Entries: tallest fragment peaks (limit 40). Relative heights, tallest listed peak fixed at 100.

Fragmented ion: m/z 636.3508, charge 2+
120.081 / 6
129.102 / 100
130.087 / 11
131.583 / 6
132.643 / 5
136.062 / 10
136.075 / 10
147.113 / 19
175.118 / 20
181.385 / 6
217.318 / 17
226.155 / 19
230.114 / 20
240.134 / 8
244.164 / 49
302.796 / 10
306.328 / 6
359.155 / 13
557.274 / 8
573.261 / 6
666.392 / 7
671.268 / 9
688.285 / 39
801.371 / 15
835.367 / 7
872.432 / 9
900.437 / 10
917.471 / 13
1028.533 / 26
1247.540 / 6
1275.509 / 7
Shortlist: {"VDRSDDIVKPK": "99%"}
Modifications: none
Molecular formula: C54H94N16O19
Calculated mass: 1270.6881 Da
Precursor mass error: -0.8 ppm
Measured neutral mass: 1270.687 Da
Order taken from the database: V1-D5
Fragment matches: 147.113 y1, 244.164 y2, 573.261 b5, 688.285 b6, 801.371 b7, 900.437 b8, 1028.533 b9, 129.102 y1-H2O, 130.087 y1-NH3, 226.155 y2-H2O

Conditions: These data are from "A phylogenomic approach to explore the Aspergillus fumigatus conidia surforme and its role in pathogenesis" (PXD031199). The protein sample was treated with trypsin for digestion. MS/MS acquired on Q Exactive HF.